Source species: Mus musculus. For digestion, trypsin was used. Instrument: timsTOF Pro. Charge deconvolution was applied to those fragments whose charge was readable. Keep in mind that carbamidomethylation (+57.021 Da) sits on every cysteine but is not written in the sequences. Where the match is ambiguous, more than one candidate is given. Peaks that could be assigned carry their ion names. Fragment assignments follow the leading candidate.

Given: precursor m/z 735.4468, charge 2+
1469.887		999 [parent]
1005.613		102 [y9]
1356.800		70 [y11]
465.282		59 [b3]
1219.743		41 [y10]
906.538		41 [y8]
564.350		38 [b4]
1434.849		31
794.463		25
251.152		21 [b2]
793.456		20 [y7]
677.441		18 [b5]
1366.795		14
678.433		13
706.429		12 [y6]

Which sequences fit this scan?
{"LHK[hydroxyisobutyryl]VISSILAFR": "90%"}

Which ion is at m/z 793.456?
At m/z 793.456 the ion is y7, which denotes the last 7 residues (SSILAFR), charge 1+.

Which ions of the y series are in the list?
y6, y7, y8, y9, y10 and y11.

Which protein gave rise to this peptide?
Aminoacylase-1 (Acy1, Q99JW2), residues 219 to 230.

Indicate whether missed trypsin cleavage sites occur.
None present.